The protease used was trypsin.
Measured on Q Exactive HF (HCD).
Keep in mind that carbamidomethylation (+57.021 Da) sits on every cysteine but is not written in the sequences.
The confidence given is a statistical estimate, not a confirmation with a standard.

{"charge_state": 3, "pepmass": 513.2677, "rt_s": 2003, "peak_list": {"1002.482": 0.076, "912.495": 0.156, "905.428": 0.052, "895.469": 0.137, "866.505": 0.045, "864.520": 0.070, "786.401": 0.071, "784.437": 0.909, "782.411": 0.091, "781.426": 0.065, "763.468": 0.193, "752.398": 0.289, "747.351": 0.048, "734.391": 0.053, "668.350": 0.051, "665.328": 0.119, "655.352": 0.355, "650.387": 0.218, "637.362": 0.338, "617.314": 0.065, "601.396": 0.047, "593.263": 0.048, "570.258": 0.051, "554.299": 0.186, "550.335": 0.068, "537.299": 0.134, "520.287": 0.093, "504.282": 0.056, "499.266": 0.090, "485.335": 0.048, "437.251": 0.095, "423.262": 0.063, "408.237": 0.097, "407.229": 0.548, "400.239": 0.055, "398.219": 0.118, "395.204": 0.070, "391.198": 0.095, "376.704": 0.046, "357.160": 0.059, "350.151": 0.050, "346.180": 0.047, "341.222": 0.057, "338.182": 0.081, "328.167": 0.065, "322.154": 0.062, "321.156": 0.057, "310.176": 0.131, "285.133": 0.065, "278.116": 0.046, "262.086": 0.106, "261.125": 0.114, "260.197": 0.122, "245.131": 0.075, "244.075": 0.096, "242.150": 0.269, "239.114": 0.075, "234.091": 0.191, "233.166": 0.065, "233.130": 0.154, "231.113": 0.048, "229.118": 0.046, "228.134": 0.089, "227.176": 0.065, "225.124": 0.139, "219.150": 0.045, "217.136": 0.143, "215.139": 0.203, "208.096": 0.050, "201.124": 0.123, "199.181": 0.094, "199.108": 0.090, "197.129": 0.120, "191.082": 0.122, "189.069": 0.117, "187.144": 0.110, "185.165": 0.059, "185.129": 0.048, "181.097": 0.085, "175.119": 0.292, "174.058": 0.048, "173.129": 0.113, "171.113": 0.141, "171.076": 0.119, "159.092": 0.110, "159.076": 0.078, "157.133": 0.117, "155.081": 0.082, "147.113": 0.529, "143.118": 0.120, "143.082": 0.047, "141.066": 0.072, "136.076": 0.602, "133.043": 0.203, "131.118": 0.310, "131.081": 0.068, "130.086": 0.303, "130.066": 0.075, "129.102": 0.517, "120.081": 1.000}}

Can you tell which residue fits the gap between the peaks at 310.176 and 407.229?
Taking the difference yields 97.053, in agreement with proline (P), residue mass 97.053.

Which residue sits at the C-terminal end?
The residue is lysine (K).

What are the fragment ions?
147.113 y1 +K, 310.176 y2 +Y, 407.229 y3 +P, 554.299 y4 +F, 752.398 y6 +PT, 376.704 y6(2+), 398.219 b3 +LFH, 499.266 b4 +T, 655.352 b6 +VG, 786.401 b7 +M, 129.102 y1-H2O, 130.086 y1-NH3, 734.391 y6-H2O, 233.166 a2, 338.182 int. HTV, 395.204 int. HTVG, 120.081 immonium F, 136.076 immonium Y

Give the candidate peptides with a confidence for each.
LFHTVGMPTFPYK
P(correct): 99%

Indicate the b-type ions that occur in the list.
b3, b4, b6 and b7.

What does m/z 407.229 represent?
The peak at m/z 407.229 comes from y3, that is, the last 3 residues (PYK), charge 1+.

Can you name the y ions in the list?
y1, y2, y3, y4 and y6.

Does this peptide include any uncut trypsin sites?
Count: 0.